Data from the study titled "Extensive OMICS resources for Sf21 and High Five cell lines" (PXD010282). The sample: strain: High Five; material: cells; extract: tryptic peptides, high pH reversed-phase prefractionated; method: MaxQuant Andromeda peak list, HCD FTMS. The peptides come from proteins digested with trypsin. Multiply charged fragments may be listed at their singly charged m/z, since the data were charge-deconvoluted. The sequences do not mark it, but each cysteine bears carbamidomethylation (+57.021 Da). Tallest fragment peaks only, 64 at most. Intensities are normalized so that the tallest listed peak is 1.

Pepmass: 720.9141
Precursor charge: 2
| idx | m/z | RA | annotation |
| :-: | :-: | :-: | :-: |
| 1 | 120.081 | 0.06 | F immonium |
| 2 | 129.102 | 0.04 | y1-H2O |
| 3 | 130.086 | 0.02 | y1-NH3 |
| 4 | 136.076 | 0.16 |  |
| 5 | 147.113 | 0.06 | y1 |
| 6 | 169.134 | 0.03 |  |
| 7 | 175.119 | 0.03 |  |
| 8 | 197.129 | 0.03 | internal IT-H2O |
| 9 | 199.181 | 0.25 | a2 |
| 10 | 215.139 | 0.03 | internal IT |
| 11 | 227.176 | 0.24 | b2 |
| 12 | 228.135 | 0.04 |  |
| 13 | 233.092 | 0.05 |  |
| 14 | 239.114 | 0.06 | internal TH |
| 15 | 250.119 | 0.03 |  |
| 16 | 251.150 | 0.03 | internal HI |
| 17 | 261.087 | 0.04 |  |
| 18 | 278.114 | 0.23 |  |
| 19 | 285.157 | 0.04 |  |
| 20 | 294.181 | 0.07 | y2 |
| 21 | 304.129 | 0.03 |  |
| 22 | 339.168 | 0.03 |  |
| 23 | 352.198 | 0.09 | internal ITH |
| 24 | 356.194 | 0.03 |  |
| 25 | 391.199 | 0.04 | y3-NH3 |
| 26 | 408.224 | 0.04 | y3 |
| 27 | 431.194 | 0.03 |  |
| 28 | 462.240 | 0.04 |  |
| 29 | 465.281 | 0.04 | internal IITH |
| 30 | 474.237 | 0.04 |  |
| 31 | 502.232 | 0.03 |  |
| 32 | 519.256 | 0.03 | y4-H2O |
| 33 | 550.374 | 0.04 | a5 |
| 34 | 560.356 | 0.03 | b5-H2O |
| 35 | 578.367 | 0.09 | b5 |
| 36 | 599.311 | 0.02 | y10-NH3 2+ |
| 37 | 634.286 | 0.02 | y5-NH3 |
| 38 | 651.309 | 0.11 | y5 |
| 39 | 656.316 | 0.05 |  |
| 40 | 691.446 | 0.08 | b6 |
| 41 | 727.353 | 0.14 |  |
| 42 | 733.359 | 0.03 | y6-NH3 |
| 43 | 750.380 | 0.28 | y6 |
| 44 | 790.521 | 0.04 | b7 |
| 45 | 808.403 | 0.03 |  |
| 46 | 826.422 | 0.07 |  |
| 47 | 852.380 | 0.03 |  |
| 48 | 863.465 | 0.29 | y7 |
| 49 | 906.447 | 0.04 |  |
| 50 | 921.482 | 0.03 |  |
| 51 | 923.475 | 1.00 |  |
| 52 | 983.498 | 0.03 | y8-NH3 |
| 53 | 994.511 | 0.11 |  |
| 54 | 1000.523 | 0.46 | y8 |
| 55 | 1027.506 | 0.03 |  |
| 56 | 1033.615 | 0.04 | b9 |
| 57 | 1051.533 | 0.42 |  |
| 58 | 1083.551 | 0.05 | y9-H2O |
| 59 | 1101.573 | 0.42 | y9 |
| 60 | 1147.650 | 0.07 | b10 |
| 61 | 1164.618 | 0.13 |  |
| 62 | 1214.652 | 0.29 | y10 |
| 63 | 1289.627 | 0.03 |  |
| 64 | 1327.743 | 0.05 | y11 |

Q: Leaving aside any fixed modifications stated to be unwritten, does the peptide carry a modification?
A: No reportable modification.

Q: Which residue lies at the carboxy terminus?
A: Lysine [K].

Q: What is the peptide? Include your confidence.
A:
1. LIITHIVNENFK (99%)

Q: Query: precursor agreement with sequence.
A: The calculated value is m/z 720.9141, and the resulting error is 0.0 ppm.